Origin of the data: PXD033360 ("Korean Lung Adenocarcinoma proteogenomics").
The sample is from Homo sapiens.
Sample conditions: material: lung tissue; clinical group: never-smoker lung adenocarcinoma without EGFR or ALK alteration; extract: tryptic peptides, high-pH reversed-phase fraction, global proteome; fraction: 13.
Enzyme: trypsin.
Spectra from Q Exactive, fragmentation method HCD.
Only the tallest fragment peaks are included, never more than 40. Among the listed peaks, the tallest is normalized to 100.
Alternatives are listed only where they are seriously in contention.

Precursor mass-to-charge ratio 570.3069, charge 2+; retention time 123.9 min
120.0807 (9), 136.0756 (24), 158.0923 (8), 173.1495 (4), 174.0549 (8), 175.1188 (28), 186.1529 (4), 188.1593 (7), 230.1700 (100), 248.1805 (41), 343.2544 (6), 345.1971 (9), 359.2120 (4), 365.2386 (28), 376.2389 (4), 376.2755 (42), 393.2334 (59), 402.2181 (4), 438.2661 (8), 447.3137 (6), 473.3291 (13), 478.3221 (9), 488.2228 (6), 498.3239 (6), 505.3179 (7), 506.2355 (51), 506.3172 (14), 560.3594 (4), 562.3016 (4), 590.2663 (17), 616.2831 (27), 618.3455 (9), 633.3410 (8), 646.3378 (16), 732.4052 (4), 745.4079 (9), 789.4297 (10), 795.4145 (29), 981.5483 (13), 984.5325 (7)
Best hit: (tmt)-DGPFVYGR
Confidence in the match: confident
Modified residues: a TMT 6/10/11-plex tag on the N-terminus
Calculated mass: 1138.5974 Da
Mass error: +1.6 ppm
Backbone bonds with an ion: 5 of 7
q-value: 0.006
Source protein: Dimethyladenosine transferase 1, mitochondrial (TFB1M, Q8WVM0)
Position in protein: 162-169
Precursor neutral mass: 1138.599 Da
Peak identities:
- 120.0807: imm. F
- 136.0756: imm. Y
- 158.0923: y1-NH3
- 175.1188: y1
- 230.1700: tag ion
- 345.1971: b1
- 402.2181: b2
- 618.3455: a4
- 646.3378: b4
- 745.4079: b5
- 795.4145: y7